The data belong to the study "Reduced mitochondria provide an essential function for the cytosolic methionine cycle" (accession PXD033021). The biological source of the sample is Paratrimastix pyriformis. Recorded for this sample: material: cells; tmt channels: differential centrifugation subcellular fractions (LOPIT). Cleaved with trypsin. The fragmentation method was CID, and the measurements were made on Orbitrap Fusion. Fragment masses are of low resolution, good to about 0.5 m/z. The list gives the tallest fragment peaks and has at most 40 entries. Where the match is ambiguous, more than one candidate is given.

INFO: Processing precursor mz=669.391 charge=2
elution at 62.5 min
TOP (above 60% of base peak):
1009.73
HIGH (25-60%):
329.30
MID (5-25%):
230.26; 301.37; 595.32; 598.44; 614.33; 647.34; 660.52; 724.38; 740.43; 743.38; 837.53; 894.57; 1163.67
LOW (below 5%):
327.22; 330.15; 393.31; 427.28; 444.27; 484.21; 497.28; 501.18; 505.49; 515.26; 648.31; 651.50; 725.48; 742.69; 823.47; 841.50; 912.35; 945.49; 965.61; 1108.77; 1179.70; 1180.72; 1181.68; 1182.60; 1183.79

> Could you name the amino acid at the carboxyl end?
Arginine, symbol R.

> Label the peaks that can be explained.
- y4, 444.27
- y7, 740.43
- y8, 841.50
- y10, 1009.73
- b1, 329.30
- b4, 598.44
- b10, 1163.67
- a1, 301.37
- p-18^2, 660.52

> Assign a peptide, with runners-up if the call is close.
(tmt)-VPATPQAPATR 99%

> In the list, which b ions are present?
b1, b4 and b10.

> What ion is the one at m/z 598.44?
m/z: 598.44 | Ion: b4 | Description: the first 4 residues (VPAT), charge 1+